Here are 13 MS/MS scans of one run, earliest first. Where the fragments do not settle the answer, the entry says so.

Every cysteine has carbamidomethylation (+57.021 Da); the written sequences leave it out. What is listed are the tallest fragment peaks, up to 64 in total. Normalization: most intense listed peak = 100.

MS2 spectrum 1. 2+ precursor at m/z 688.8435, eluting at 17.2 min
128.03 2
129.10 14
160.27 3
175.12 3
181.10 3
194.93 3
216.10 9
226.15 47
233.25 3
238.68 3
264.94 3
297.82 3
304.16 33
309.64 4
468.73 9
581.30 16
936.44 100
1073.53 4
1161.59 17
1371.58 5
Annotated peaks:
175.12 → y1
216.10 → b2
226.15 → internal-PK
304.16 → y2
468.73 → y7^2
581.30 → y9^2
936.44 → y7
1073.53 → b9
1161.59 → y9
Best candidate: TNPKPEYKDER
Probability: 0.90
Runners-up: none found
Modifications: none | Precursor error: -0.5 ppm | Species: Flavobacterium johnsoniae

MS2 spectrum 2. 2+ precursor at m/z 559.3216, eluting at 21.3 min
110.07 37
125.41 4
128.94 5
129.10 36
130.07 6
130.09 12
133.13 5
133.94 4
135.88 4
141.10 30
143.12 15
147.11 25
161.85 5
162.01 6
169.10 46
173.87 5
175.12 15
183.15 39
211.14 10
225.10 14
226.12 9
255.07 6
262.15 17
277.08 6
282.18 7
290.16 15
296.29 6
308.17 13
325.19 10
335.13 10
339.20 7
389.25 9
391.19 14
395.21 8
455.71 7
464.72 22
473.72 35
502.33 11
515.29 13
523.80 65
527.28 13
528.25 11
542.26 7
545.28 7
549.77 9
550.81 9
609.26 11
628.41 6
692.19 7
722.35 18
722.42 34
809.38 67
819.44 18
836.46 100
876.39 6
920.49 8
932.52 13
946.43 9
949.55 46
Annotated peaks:
129.10 → y1-H2O
130.09 → y1-NH3
141.10 → a2
147.11 → y1
169.10 → b2
183.15 → internal-PI-CO
211.14 → internal-PI
282.18 → b3
325.19 → internal-PIN
335.13 → internal-NGY
389.25 → y3
502.33 → y4
515.29 → y9-NH3^2
523.80 → y9^2
545.28 → internal-PINGY
550.81 → p-NH3^2
722.42 → y6
819.44 → y7-NH3
836.46 → y7
932.52 → y8-NH3
949.55 → y8
Best candidate: APINGYINKK
Probability: 0.99
Runners-up: none found
Modifications: none | Precursor error: -0.4 ppm | Species: Flavobacterium johnsoniae

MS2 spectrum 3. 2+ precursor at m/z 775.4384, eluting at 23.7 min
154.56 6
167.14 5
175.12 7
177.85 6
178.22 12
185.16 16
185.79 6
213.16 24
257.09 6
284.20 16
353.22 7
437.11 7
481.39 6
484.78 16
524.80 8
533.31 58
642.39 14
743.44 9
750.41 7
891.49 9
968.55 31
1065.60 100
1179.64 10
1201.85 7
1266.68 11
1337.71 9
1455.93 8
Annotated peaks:
175.12 → y1
185.16 → a2
213.16 → b2
284.20 → b3
353.22 → b4-H2O
484.78 → y8^2
533.31 → y9^2
642.39 → y5
743.44 → y6
968.55 → y8
1065.60 → y9
1179.64 → y10
1266.68 → y11
1337.71 → y12
Best candidate: LVASNPPQTPEIKR
Probability: 0.99
Runners-up: none found
Modifications: none | Precursor error: -0.1 ppm | Species: Flavobacterium johnsoniae

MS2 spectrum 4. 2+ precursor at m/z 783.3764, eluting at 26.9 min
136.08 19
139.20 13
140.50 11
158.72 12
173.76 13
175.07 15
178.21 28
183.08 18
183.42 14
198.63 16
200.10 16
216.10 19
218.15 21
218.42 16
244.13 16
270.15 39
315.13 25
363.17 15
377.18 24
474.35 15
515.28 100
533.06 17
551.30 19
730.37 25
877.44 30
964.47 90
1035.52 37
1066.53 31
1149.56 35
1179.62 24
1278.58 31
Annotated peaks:
175.07 → b2
216.10 → internal-NT
218.15 → y2
270.15 → b3-H2O
315.13 → internal-ENA
363.17 → internal-FNT
515.28 → y5
730.37 → y7
877.44 → y8
964.47 → y9
1035.52 → y10
1149.56 → y11
1278.58 → y12
Best candidate: SSIENASFNTPAEAK
Probability: 0.99
Runners-up: none found
Modifications: none | Precursor error: +0.8 ppm | Species: Flavobacterium johnsoniae

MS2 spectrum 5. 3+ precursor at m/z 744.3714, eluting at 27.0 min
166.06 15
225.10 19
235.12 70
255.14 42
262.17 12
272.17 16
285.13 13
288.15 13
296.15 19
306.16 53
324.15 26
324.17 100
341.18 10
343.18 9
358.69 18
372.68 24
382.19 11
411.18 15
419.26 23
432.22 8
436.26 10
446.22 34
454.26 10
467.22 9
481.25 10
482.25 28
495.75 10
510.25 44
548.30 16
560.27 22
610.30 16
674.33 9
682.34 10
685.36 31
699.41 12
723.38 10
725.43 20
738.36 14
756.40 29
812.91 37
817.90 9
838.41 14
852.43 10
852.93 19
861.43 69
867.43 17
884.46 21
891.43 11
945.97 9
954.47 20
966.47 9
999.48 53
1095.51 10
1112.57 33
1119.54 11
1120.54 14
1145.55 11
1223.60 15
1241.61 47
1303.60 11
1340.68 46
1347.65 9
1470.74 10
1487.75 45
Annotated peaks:
225.10 → internal-SH
235.12 → internal-PH
285.13 → internal-HF
296.15 → internal-HW-CO
306.16 → b3-H2O
324.15 → internal-HW
324.17 → b3
343.18 → y6^2
372.68 → b6^2
382.19 → internal-PHF
411.18 → internal-SHW
419.26 → y4
446.22 → b7^2
481.25 → internal-PHFV
482.25 → a4
495.75 → b8^2
510.25 → b4
548.30 → y5
560.27 → b9^2
610.30 → internal-PHFVE
674.33 → b11^2
682.34 → y17^3
685.36 → y6
723.38 → internal-PHFVEI
738.36 → b12^2
756.40 → y7
812.91 → y14^2
852.43 → y15-H2O^2
852.93 → y15-NH3^2
861.43 → y15^2
867.43 → y8-NH3
884.46 → y8
891.43 → b7
954.47 → y16^2
999.48 → y9
1112.57 → y10
1119.54 → b9
1120.54 → b9 iso1
1223.60 → y11-H2O
1241.61 → y11
1340.68 → y12
1347.65 → b11
1487.75 → y13
Best candidate: VSHWPHFVEIDQAHESGKK
Probability: 0.99
Runners-up: none found
Modifications: none | Precursor error: +0.2 ppm | Species: Flavobacterium johnsoniae

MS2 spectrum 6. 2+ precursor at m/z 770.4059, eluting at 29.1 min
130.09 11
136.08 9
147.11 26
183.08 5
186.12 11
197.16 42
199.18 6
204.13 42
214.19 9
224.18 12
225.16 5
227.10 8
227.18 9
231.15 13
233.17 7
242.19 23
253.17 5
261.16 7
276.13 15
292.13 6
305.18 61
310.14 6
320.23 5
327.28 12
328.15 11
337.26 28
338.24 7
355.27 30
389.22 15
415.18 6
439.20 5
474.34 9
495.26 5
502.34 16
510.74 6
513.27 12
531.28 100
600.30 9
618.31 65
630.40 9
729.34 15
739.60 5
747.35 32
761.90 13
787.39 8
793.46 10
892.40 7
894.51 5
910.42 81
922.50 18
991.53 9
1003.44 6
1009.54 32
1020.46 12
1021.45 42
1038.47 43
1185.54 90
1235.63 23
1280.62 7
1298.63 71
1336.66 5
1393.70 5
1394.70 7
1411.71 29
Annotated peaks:
130.09 → y1-NH3
136.08 → imm Y
147.11 → y1
186.12 → y2-H2O
199.18 → internal-LL-CO
204.13 → y2
214.19 → a2
224.18 → b2-H2O
225.16 → b2-NH3
227.10 → internal-PE
227.18 → internal-LL
233.17 → internal-LF-CO
242.19 → b2
261.16 → internal-LF
276.13 → internal-FQ
292.13 → internal-QY
305.18 → y3
310.14 → internal-PET-H2O
327.28 → a3
328.15 → internal-PET
337.26 → b3-H2O
338.24 → b3-NH3
355.27 → b3
389.22 → internal-LFQ
415.18 → internal-SPET
439.20 → internal-FQY
474.34 → a4
502.34 → b4
510.74 → y9-H2O^2
513.27 → y5-H2O
531.28 → y5
600.30 → y6-H2O
618.31 → y6
630.40 → b5
729.34 → y7-H2O
747.35 → y7
761.90 → p-NH3^2
793.46 → b6
894.51 → a7
910.42 → y8
922.50 → b7
991.53 → b8-H2O
1009.54 → b8
1020.46 → y9-H2O
1021.45 → y9-NH3
1038.47 → y9
1185.54 → y10
1235.63 → b10
1280.62 → y11-H2O
1298.63 → y11
1393.70 → b12
1394.70 → b12 iso1
1411.71 → y12
Best candidate: KLLFQYESPETGK
Probability: 0.99
Runners-up: none found
Modifications: none | Precursor error: -0.5 ppm | Species: Flavobacterium johnsoniae

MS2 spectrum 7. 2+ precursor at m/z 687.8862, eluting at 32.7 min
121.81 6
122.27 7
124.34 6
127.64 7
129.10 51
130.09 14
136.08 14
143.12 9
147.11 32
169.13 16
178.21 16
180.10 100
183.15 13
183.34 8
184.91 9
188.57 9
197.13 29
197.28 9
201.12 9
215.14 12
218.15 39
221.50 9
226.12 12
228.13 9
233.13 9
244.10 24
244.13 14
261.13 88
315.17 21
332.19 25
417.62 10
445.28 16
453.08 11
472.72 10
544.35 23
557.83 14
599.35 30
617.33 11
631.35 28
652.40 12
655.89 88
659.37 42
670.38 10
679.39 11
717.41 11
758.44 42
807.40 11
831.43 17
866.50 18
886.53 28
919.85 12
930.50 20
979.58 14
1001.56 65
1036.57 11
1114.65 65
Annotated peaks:
129.10 → y1-H2O
130.09 → y1-NH3
147.11 → y1
197.13 → b2-CH4SO
201.12 → y2-NH3
218.15 → y2
228.13 → internal-LN
233.13 → a2
244.13 → internal-DK
261.13 → b2
315.17 → y3-NH3
332.19 → y3
445.28 → y4
544.35 → y5
557.83 → y10^2
599.35 → y11-CH4SO^2
617.33 → b5
631.35 → y11^2
652.40 → b6-CH4SO
655.89 → p-CH4SO^2
659.37 → y6
758.44 → y7
831.43 → b7
866.50 → b8-CH4SO
886.53 → y8
930.50 → b8
979.58 → b9-CH4SO
1001.56 → y9
1114.65 → y10
Best candidate: LM[Oxidation]IDKVDVLNAK
Probability: 0.99
Runners-up: none found
Modifications: oxidation on M2 | Precursor error: -0.7 ppm | Species: Flavobacterium johnsoniae

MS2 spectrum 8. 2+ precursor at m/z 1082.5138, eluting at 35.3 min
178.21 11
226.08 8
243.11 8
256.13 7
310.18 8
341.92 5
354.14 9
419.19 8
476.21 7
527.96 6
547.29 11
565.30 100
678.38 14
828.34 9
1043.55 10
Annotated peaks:
226.08 → b2-H2O
243.11 → internal-NQ
256.13 → internal-PGT
310.18 → y2
354.14 → b3-H2O
419.19 → internal-PGTY
547.29 → y5-H2O
565.30 → y5
678.38 → y6
828.34 → b8-H2O
1043.55 → y9
Best candidate: ENQTTSNAFQTYTIPGTYK
Probability: 0.60
Runners-up: none found

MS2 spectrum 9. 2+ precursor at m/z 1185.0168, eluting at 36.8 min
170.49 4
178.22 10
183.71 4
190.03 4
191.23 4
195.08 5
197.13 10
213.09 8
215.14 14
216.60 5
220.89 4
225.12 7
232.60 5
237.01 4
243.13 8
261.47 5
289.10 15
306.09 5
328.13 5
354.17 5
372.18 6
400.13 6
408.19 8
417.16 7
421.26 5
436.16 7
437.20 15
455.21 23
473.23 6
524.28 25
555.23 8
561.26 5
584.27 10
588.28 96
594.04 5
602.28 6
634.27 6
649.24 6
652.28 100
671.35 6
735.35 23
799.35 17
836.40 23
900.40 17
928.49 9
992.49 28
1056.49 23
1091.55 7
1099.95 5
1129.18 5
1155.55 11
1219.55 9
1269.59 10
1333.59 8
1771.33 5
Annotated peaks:
215.14 → a2
225.12 → b2-H2O
243.13 → b2
354.17 → b3-H2O
372.18 → b3
408.19 → y3
417.16 → internal-CQQ
436.16 → internal-FCQ
455.21 → b4-H2O
473.23 → b4
555.23 → y4
588.28 → y5-CH4SO
602.28 → b5-H2O
652.28 → y5
735.35 → y6-CH4SO
799.35 → y6
836.40 → y7-CH4SO
900.40 → y7
992.49 → y9-CH4SO
1056.49 → y9
1155.55 → y10-CH4SO
1219.55 → y10
1269.59 → y11-CH4SO
1333.59 → y11
Best candidate: EIETFCQQNYGVTFPM[Oxidation]M[Oxidation]NK
Probability: 0.99
Runners-up: none found
Modifications: oxidation on M16 and oxidation on M17 | Precursor error: +0.7 ppm | Species: Flavobacterium johnsoniae

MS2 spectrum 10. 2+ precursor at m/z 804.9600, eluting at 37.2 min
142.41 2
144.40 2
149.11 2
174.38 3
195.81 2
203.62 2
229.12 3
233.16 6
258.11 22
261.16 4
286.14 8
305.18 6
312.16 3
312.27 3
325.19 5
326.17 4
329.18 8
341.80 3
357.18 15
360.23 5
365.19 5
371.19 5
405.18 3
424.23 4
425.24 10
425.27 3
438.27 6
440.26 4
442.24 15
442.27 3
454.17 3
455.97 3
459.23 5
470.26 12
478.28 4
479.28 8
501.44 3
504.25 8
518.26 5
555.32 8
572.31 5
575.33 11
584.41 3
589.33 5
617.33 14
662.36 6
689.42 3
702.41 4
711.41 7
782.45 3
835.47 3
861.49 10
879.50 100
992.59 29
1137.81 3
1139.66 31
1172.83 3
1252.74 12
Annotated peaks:
229.12 → internal-EV
233.16 → internal-LF-CO
258.11 → b3
261.16 → internal-LF
286.14 → internal-GEV
305.18 → y3
325.19 → internal-PAGV
329.18 → a4
357.18 → b4
360.23 → internal-VLF
424.23 → y4-H2O
438.27 → internal-PAGVI
440.26 → y9^2
442.24 → y4
470.26 → b5
555.32 → y5
575.33 → internal-PAGVIH
589.33 → a6
617.33 → b6
711.41 → y7
782.45 → y8
861.49 → y9-H2O
879.50 → y9
992.59 → y10
1139.66 → y11
1252.74 → y12
Best candidate: AGEVLFIPAGVIHSAK
Probability: 0.99
Runners-up: none found
Modifications: none | Precursor error: +1.2 ppm | Species: Flavobacterium johnsoniae

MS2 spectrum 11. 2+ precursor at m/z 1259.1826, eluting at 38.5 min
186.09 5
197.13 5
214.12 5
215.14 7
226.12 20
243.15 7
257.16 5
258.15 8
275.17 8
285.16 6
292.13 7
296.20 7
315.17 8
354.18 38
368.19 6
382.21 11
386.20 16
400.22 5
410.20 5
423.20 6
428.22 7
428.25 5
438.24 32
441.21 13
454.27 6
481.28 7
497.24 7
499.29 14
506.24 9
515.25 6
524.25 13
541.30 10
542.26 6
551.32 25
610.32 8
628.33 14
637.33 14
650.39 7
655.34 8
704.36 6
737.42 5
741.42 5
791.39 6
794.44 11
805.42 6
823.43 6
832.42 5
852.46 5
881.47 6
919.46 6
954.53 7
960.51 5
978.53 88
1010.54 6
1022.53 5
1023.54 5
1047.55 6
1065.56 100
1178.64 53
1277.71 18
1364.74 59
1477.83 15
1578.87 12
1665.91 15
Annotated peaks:
186.09 → internal-NA
197.13 → b2-H2O
214.12 → internal-VN
215.14 → b2
226.12 → internal-PQ
257.16 → y2-H2O
258.15 → y2-NH3
275.17 → y2
285.16 → internal-VNA
292.13 → internal-YQ
296.20 → b3-H2O
315.17 → internal-TVN
354.18 → internal-PQQ
382.21 → internal-VNAP
386.20 → internal-TVNA
428.22 → internal-PSGSV
428.25 → b4
438.24 → y3
441.21 → internal-PQQS
481.28 → b5-H2O
499.29 → b5
541.30 → internal-PSGSVI
542.26 → internal-PQQST
551.32 → y4
650.39 → y5
655.34 → internal-PQQSTI
737.42 → y6
794.44 → y7
852.46 → b8
881.47 → y8
960.51 → y9-H2O
978.53 → y9
1022.53 → b10-H2O
1023.54 → b10-H2O iso1
1047.55 → y10-H2O
1065.56 → y10
1178.64 → y11
1277.71 → y12
1364.74 → y13
1477.83 → y14
1578.87 → y15
1665.91 → y16
Best candidate: ITVNAPQQSTISVISPSGSVIYQK
Probability: 0.99
Runners-up: none found
Modifications: none | Precursor error: +0.8 ppm | Species: Flavobacterium johnsoniae

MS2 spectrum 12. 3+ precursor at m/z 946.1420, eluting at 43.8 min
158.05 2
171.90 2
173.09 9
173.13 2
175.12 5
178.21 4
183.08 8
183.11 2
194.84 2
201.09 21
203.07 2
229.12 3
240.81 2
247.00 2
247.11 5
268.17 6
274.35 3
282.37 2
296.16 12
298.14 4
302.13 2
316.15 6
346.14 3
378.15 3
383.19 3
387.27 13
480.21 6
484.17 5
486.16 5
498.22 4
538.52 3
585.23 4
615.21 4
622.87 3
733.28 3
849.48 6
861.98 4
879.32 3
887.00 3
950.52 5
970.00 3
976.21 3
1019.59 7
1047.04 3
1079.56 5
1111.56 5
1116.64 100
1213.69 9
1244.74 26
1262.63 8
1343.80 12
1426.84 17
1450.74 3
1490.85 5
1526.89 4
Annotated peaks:
173.09 → a2
175.12 → y1
183.08 → b2-H2O
201.09 → b2
203.07 → internal-SD
229.12 → internal-VE
247.11 → internal-VM[Oxidation]
268.17 → internal-PGI
296.16 → b3-H2O
298.14 → internal-LSD-H2O
302.13 → internal-SDV
316.15 → internal-LSD
346.14 → internal-DMV
378.15 → internal-MVM[Oxidation]
383.19 → b4-H2O
387.27 → y3
498.22 → b5-H2O
622.87 → y11^2
849.48 → y7
1019.59 → y9
1047.04 → y19^2
1079.56 → y20-CH4SO^2
1111.56 → y20^2
1116.64 → y10
1244.74 → y11
1343.80 → y12
1426.84 → y13-CH4SO
1490.85 → y13
Best candidate: EALSDVEEGADMVM[Oxidation]VKPGIAYLDIVR
Probability: 0.65
Runners-up: EALSDVEEGADM[Oxidation]VMVKPGIAYLDIVR (prob. 0.25)
Species: Flavobacterium johnsoniae

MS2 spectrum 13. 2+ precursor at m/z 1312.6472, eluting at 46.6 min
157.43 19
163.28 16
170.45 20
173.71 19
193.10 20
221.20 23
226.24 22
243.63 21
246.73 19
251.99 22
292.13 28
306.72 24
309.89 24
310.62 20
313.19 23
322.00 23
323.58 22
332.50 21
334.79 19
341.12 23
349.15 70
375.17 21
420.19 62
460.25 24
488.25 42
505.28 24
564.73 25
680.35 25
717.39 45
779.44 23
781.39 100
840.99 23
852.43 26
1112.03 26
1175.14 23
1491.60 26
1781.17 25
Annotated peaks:
193.10 → a2
313.19 → internal-QAL
349.15 → b3
375.17 → internal-PYN
420.19 → b4
460.25 → internal-QALF
488.25 → internal-PYNL
680.35 → b6
717.39 → y6-CH4SO
781.39 → y6
852.43 → y7
Best candidate: GYQALFLQGGASTAFLM[Oxidation]APYNLM[Oxidation]K
Probability: 0.60
Runners-up: none found

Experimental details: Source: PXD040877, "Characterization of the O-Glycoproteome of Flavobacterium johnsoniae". Species of origin: Flavobacterium johnsoniae UW101. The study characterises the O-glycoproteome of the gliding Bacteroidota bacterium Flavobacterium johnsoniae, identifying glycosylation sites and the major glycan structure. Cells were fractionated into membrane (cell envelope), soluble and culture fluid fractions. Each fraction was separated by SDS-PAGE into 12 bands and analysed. Sample conditions: strain: UW101; extract: SDS-PAGE gel bands, trypsin digest. Proteolytic enzyme: trypsin. MS/MS acquired on Orbitrap Fusion Lumos.